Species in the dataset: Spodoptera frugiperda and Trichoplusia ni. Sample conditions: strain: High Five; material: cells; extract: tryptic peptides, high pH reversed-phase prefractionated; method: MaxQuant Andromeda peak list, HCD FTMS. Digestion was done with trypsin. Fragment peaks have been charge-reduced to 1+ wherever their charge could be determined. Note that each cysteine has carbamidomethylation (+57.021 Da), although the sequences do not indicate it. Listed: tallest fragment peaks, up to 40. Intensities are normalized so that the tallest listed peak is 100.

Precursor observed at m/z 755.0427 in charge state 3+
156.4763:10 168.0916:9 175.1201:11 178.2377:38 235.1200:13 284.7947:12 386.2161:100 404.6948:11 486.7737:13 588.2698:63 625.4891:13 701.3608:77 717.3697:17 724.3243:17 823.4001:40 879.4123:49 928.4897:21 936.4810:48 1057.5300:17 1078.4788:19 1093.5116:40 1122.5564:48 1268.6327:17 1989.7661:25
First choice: HPTAVAACAVDLENLISDPNR, confident, 99%
Modifications: only the fixed ones
Calculated mass: 2262.1063 Da
Error: -0.0 ppm
Share of listed intensity explained: 55%
Bond coverage: 10 of 20
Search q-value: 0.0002
Precursor neutral mass: 2262.106 Da
Order not shown by the fragments: H1-P2, T3-C8, V10-D11, N14-L15, S17-D18, P19-N20
What each peak is:
  386.2161 y3
  701.3608 y6
  588.2698 y5
  879.4123 b9
  1093.5116 b11
  928.4897 y8
  1057.5300 y9
  235.1200 b2
  175.1201 y1
  404.6948 b8^2